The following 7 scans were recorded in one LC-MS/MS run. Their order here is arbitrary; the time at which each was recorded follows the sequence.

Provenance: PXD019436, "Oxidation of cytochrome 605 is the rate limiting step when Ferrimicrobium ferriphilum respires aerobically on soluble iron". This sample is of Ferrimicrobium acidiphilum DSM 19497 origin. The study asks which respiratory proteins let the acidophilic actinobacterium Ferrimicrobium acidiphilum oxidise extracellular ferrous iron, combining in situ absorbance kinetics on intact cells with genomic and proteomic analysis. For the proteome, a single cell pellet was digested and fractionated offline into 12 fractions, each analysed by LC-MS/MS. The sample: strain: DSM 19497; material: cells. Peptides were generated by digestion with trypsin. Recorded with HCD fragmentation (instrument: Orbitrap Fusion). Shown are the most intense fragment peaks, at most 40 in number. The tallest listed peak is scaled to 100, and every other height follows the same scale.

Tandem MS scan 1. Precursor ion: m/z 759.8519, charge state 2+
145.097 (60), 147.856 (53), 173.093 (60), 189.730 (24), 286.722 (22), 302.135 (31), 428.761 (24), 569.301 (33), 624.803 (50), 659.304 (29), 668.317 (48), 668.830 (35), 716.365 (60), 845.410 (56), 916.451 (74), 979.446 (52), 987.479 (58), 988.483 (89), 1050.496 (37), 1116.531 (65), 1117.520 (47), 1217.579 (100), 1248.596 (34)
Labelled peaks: 569.301 = y_5+, 716.365 = y_6+, 845.410 = y_7+, 916.451 = y_8+, 987.479 = y_9+, 1116.531 = y_10+, 1217.579 = y_11+, 173.093 = b_2+, 302.135 = b_3+, 145.097 = a_2+
Best candidate: TAETEAAEFASTYK
ID confidence: 99%
Competing matches: none in contention
RT: 31.2 min

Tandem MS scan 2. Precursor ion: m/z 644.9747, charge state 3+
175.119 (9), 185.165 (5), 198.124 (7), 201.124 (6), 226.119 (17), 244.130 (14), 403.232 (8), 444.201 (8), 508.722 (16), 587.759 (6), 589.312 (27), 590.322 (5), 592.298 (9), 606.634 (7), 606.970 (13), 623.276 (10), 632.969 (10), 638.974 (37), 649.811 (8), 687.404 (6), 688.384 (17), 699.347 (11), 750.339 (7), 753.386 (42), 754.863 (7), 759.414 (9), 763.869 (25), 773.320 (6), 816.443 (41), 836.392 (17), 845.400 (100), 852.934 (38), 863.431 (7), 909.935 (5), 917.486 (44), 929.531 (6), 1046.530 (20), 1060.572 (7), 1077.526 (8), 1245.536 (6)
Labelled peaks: 175.119 = y_1+, 403.232 = y_3+, 589.312 = y_4+, 688.384 = y_5+, 759.414 = y_6+, 816.443 = y_7+, 917.486 = y_8+, 1046.530 = y_9+, 592.298 = y_10++, 649.811 = y_11++, 699.347 = y_12++, 763.869 = y_13++, 845.400 = y_14++, 606.634 = y_15+++, 244.130 = b_2+, 750.339 = b_6+, 444.201 = b_7++, 508.722 = b_8++, 587.759 = b_10++, 1245.536 = b_11+, 623.276 = b_11++, 754.863 = y_13-H2O++, 836.392 = y_14-H2O++, 226.119 = b_2-H2O+, 638.974 = parent-H2O+++, 606.970 = y_15+++ isotope
Best candidate: N(+0.98)KYEVDHETGAVWLDR
ID confidence: 98%
Competing matches: none in contention
RT: 29.6 min

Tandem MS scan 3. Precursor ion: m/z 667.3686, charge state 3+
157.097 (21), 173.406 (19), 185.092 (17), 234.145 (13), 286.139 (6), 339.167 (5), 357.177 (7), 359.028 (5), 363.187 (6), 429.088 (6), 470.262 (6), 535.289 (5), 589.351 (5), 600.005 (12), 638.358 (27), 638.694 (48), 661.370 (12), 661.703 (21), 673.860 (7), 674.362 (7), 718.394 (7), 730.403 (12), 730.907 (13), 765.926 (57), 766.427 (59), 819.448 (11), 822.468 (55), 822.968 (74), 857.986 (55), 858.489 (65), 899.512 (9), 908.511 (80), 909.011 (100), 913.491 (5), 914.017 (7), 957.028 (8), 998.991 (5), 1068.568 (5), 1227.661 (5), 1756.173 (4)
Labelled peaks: 234.145 = y_2+, 363.187 = y_3+, 589.351 = y_5+, 718.394 = y_6+, 819.448 = y_7+, 673.860 = y_11++, 730.403 = y_12++, 765.926 = y_13++, 822.468 = y_14++, 857.986 = y_15++, 908.511 = y_16++, 957.028 = y_17++, 638.358 = y_17+++, 185.092 = b_2+, 286.139 = b_3+, 357.177 = b_4+, 470.262 = b_5+, 1068.568 = b_10+, 899.512 = y_16-H2O++, 339.167 = b_4-H2O+, 157.097 = a_2+, 661.370 = parent-H2O+++, 661.703 = parent-NH3+++, 638.694 = y_17+++ isotope, 674.362 = y_11++ isotope, 730.907 = y_12++ isotope, 766.427 = y_13++ isotope, 822.968 = y_14++ isotope, 858.489 = y_15++ isotope, 909.011 = y_16++ isotope
Best candidate: SPTALALRQ(+0.98)ELTELLESK
ID confidence: 95%
Competing matches: none in contention
RT: 42.0 min

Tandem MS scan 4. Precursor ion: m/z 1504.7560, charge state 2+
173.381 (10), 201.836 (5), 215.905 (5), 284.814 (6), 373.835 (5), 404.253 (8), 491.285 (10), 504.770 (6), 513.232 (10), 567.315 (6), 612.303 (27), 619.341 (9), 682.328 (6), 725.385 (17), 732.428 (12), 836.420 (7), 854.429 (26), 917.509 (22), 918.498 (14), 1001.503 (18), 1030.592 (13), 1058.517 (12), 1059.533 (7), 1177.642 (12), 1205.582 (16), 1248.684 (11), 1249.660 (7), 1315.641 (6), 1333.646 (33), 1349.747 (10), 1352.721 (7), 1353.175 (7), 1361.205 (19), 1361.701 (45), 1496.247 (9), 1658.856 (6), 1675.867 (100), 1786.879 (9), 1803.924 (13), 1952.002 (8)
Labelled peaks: 404.253 = y_4+, 491.285 = y_5+, 619.341 = y_6+, 732.428 = y_7+, 917.509 = y_9+, 1030.592 = y_10+, 1248.684 = y_12+, 1349.747 = y_13+, 1675.867 = y_16+, 1803.924 = y_17+, 1361.205 = y_26++, 513.232 = b_6+, 612.303 = b_7+, 725.385 = b_8+, 854.429 = b_9+, 1001.503 = b_10+, 1058.517 = b_11+, 1205.582 = b_12+, 1333.646 = b_13+, 1658.856 = y_16-NH3+, 1786.879 = y_17-NH3+, 836.420 = b_9-H2O+, 1315.641 = b_13-H2O+, 1496.247 = parent-NH3++, 567.315 = int. PGAVLE, 1361.701 = y_26++ isotope
Best candidate: ATN(+0.98)PGAVLEFGFQPNDTAFLGQLQSSGIK
ID confidence: 90%
Competing matches: none in contention
RT: 49.7 min

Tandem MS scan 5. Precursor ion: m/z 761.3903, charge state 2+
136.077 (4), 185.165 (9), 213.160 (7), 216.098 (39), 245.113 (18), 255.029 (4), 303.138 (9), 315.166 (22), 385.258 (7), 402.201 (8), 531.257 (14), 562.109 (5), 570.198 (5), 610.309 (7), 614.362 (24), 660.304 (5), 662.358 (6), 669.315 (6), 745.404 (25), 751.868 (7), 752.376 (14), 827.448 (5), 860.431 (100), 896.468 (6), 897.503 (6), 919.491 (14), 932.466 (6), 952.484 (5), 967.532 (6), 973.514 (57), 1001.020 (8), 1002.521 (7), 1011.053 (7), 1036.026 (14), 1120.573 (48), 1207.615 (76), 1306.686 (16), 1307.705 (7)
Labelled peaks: 385.258 = y_3+, 614.362 = y_6+, 745.404 = y_7+, 860.431 = y_8+, 973.514 = y_9+, 1120.573 = y_10+, 1207.615 = y_11+, 1306.686 = y_12+, 216.098 = b_2+, 315.166 = b_3+, 402.201 = b_4+, 662.358 = b_6+, 531.257 = b_5-H2O+
Best candidate: TNVSFIN(+0.98)MGATPLR
ID confidence: 99%
Competing matches: none in contention
RT: 34.9 min

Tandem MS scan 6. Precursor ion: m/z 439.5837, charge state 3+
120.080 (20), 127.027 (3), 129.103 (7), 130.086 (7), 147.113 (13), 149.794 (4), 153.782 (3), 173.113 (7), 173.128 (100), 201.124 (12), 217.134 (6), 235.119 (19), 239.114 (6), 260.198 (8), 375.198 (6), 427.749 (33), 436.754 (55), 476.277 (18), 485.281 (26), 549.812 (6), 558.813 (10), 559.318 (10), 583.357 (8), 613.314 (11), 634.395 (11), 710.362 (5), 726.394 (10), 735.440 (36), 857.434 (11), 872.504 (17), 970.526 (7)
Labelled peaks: 147.113 = y_1+, 260.198 = y_2+, 634.395 = y_6+, 735.440 = y_7+, 872.504 = y_8+, 436.754 = y_8++, 485.281 = y_9++, 558.813 = y_10++, 201.124 = b_2+, 129.103 = y_1-H2O+, 130.086 = y_1-NH3+, 427.749 = y_8-H2O++, 476.277 = y_9-H2O++, 549.812 = y_10-H2O++, 173.128 = a_2+, 235.119 = int. PH, 239.114 = int. HT, 120.080 = immonium F, 559.318 = y_10++ isotope
Best candidate: SLFPHTFGGIIK
ID confidence: 99%
Competing matches: none in contention
RT: 36.3 min

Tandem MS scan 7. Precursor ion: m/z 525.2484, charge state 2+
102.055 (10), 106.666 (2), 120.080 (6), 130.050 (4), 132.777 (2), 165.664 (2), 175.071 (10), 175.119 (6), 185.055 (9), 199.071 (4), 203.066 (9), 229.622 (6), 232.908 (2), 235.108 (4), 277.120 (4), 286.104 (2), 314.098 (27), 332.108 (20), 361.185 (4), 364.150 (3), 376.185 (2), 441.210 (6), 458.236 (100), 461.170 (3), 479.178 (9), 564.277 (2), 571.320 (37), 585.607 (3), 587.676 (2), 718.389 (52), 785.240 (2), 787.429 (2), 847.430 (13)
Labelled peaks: 175.119 = y_1+, 361.185 = y_3+, 458.236 = y_4+, 229.622 = y_4++, 571.320 = y_5+, 718.389 = y_6+, 847.430 = y_7+, 203.066 = b_2+, 332.108 = b_3+, 479.178 = b_4+, 441.210 = y_4-NH3+, 185.055 = b_2-H2O+, 314.098 = b_3-H2O+, 461.170 = b_4-H2O+, 175.071 = a_2+, 277.120 = int. EF, 364.150 = int. SEF, 102.055 = immonium E, 120.080 = immonium F
Best candidate: DSEFLPGER
ID confidence: 99%
Competing matches: none in contention
RT: 30.0 min